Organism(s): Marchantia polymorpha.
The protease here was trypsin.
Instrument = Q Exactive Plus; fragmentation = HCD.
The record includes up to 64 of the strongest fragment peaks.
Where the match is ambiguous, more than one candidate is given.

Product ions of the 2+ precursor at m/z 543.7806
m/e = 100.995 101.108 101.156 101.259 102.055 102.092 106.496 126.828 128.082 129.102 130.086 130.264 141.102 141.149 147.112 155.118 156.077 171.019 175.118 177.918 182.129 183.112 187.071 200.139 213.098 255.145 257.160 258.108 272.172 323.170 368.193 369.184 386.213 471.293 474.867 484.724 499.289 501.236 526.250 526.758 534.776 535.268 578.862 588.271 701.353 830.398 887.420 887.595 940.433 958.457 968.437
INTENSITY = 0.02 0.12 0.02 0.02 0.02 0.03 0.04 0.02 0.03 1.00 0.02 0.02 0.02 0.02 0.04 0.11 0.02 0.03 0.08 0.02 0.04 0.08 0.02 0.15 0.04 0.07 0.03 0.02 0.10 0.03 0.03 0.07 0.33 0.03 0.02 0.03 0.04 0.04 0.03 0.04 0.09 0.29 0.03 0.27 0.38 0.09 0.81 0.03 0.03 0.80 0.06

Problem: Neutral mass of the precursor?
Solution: With 1.00728 as the proton mass, (m/z − 1.00728) × 2 = 1085.547 Da.

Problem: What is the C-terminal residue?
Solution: Arginine, i.e. R.

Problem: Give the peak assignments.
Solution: y1 +R at 175.12; y2 +P at 272.17; y3 +N at 386.21; y4 +D at 501.24; y5 +S at 588.27; y7 +EL at 830.40; y8 +G at 887.42; y9 +A at 958.46; b2 +KA at 200.14; b3 +G at 257.16; b5 +EL at 499.29; y2-NH3 at 255.15; b2-H2O at 182.13; b2-NH3 at 183.11; b4-H2O at 368.19; a1 at 101.11; a5 at 471.29; precursor-H2O++ at 534.78; precursor-NH3++ at 535.27; int. GE at 187.07; int. AGE at 258.11; Imm-E at 102.06

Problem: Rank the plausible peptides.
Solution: KAGELSDNPR
Conf.: confident, 99%

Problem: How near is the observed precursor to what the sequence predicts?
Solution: theoretical_mz=543.7805; error=+0.1 ppm.

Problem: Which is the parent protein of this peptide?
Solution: NAD(P)H-hydrate epimerase (Mp_1g29150, A0AAF6AVG2), residues 461 to 470; number of other genes with the same peptide: 1.

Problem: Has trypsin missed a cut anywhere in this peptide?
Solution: 1 (after K1).